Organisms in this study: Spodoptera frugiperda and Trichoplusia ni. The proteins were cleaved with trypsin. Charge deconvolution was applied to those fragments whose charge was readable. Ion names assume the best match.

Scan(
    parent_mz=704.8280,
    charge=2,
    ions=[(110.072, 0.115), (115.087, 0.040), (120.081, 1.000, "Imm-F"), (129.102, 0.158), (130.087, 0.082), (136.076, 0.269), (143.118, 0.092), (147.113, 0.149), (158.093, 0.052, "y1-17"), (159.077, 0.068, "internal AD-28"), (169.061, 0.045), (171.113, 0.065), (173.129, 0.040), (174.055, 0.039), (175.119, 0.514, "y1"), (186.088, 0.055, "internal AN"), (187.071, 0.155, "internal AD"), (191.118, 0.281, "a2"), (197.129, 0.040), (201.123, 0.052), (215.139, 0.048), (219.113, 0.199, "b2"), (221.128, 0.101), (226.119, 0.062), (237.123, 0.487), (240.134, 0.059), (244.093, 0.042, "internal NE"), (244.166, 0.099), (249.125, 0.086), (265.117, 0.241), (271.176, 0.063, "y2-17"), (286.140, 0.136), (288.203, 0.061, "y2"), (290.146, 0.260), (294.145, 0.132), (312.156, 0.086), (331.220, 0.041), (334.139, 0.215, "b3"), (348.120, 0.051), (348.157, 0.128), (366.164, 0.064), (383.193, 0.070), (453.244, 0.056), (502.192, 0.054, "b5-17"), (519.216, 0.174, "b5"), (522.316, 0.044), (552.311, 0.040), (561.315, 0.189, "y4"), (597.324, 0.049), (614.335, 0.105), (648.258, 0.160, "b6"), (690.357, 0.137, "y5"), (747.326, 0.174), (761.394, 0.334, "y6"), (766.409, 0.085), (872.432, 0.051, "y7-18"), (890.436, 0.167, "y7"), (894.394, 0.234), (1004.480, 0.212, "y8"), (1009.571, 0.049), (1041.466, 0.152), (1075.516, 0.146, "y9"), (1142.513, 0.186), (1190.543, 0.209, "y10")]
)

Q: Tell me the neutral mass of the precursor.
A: 1407.641 Da, from (m/z − 1.00728) × 2.

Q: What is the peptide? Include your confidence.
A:
1) FADANEAESWIR | high, 99%

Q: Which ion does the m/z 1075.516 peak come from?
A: Ion y9 is the peak at m/z 1075.516: the last 9 residues (ANEAESWIR), charge 1+.